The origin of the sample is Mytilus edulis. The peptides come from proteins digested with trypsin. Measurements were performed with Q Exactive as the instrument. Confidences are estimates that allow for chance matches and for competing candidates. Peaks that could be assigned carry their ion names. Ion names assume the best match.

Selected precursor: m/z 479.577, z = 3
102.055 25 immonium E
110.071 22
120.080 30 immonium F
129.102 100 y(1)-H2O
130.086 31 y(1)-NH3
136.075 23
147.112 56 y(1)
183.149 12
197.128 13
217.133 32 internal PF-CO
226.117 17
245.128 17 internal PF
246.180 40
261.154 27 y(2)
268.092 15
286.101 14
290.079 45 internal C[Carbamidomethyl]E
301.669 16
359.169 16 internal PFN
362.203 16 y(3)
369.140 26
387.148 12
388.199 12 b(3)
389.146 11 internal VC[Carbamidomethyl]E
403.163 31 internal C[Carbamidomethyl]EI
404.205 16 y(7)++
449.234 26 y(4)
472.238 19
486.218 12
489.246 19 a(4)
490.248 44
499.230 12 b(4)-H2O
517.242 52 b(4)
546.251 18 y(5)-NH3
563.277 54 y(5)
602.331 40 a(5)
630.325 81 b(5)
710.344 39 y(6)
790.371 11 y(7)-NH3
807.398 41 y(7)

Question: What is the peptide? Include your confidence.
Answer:
1. KVC[Carbamidomethyl]EIPFNSTNK (0.99)

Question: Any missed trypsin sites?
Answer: Missed sites: 1, after K1.

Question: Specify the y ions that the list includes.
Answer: y1, y2, y3, y4, y5, y6 and y7.

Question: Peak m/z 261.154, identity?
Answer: m/z 261.154 is identified as y(2), representing the last 2 residues (NK), charge 1+.

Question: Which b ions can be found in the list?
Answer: b3, b4 and b5.